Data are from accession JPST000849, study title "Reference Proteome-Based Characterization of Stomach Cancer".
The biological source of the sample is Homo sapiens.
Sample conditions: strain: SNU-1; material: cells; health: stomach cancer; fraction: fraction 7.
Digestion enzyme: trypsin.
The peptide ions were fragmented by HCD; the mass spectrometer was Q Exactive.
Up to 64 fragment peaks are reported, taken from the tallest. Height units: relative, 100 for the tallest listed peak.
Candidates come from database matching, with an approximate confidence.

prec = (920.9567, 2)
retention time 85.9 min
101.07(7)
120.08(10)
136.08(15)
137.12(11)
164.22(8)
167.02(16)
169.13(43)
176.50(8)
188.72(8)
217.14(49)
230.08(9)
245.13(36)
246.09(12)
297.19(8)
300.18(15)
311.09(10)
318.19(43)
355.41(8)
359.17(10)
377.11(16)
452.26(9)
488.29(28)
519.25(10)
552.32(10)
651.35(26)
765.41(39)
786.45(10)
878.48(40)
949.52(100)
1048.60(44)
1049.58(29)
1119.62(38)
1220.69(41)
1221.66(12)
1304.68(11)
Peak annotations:
y2+	318.19
y4+	488.29
y5+	651.35
y6+	765.41
y7+	878.48
y8+	949.52
y9+	1048.60
y10+	1119.62
y11+	1220.69
b2+	245.13
b3+	359.17
y1-H2O+	137.12
a2+	217.14
ND internal	230.08
MN internal	246.09
NDM(+15.99) internal	377.11
imm. Y	136.08
Sequences that fit: {"LMNDM(+15.99)TAVALNYGIYK(+8.01)": "secure"}
Modified residues: oxidation on M5 and a heavy SILAC label on K16
Precursor error: -0.1 ppm
Source protein: Heat shock protein 105 kDa (HSPH1, Q92598)
Protein positions: 170-185
Species: Homo sapiens